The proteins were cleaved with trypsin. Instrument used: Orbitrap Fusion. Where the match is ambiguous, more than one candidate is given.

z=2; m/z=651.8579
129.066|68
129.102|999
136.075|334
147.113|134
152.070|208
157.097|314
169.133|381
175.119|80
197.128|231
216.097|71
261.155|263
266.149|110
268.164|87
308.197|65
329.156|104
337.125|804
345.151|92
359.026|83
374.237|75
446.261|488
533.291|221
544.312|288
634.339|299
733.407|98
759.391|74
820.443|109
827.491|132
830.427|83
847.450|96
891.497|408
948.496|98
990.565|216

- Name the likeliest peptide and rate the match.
  AGSPVASM(+15.99)VLINK
Estimated confidence: 0.99

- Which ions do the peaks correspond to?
  129.102 is y1-H2O; 891.497 is y8; 544.312 is y10++; 261.155 is y2; 990.565 is y9; 147.113 is y1; 268.164 is PVA internal; 374.237 is y3; 216.097 is b3; 129.066 is b2